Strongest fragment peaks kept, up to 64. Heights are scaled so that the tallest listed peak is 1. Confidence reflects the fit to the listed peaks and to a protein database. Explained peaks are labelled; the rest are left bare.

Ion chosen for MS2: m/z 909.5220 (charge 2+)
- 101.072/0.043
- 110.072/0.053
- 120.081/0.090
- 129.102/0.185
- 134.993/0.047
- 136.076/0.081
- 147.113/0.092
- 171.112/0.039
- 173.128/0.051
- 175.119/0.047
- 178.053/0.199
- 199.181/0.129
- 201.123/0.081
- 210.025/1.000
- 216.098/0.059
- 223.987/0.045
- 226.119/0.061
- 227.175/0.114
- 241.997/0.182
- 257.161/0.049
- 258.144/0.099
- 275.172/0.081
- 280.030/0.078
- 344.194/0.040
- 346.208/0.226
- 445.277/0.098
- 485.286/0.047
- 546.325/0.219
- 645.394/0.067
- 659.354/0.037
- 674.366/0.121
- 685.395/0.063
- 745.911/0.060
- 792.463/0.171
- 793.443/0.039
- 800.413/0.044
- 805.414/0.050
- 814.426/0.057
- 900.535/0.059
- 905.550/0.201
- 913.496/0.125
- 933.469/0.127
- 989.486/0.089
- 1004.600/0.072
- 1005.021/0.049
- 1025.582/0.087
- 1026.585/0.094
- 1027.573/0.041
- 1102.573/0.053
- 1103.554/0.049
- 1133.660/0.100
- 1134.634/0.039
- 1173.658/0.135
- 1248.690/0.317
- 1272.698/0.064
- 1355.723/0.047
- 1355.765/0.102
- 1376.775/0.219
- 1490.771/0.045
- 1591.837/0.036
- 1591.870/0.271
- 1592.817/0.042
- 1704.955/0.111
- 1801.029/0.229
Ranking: unassigned

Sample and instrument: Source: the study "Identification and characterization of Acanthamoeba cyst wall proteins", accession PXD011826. The analysed material came from Acanthamoeba castellanii str. Neff. Proteomic identification of cyst wall proteins of Acanthamoeba castellanii from purified mature cyst walls. Biological replicates were digested in solution or in gel with trypsin or chymotrypsin and analysed by LC-MS/MS to identify lectin families. Sample details: strain: Neff; material: purified mature cyst walls. enzyme=trypsin.